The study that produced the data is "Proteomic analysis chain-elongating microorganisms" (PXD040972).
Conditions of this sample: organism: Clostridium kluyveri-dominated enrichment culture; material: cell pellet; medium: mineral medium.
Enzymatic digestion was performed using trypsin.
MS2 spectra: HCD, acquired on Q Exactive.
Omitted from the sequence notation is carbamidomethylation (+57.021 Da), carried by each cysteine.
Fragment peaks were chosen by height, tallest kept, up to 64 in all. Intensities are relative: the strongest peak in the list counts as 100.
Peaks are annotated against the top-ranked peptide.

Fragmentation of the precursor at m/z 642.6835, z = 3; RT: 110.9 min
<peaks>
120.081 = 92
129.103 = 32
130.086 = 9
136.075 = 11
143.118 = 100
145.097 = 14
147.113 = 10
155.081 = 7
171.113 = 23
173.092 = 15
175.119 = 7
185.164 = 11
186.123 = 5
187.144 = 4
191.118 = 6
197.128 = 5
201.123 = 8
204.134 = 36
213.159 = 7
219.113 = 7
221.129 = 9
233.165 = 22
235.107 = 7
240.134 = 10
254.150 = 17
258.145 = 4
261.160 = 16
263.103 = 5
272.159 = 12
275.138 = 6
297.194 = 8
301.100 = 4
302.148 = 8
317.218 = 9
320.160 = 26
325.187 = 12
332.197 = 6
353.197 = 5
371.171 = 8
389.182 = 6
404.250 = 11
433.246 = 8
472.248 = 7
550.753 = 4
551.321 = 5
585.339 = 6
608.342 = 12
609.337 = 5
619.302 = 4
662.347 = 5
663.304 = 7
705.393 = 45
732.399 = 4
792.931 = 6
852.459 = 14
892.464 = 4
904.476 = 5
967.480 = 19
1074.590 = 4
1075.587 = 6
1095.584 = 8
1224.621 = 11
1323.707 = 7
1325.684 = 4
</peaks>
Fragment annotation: y1 (147.113), y2 (204.134), y3 (317.218), y4 (404.250), y5 (551.321), y6 (608.342), y7 (705.393), y7(2+) (353.197), y8 (852.459), y9 (967.480), y10 (1095.584), y11 (1224.621), y12 (1323.707), y12(2+) (662.347), b2 (171.113), b3 (272.159), b10 (1074.590), y1-H2O (129.103), y1-NH3 (130.086), y2-H2O (186.123), b3-H2O (254.150), b4-H2O (325.187), b5-H2O (472.248), b6-H2O (585.339), a2 (143.118), int. TA-CO (145.097), int. PG (155.081), int. TA (173.092), int. IV-CO (185.164), int. AF-CO (191.118), int. SI (201.123), int. IV (213.159), int. AF (219.113), int. FI-CO (233.165), int. FS (235.107), int. EK-H2O (240.134), int. EK (258.145), int. FI (261.160), int. DF (263.103), int. FPG (302.148), int. TAF (320.160), int. AFI (332.197), int. PGFS (389.182), int. ITAF (433.246), immonium F (120.081)
Suggested sequence: GITAFIVEKDFPGFSIGK - very strong, 99%
Mods: none
Explained intensity: 86%
Measured neutral mass: 1925.029 Da
Order not shown by the fragments: G1-I2, A4-I6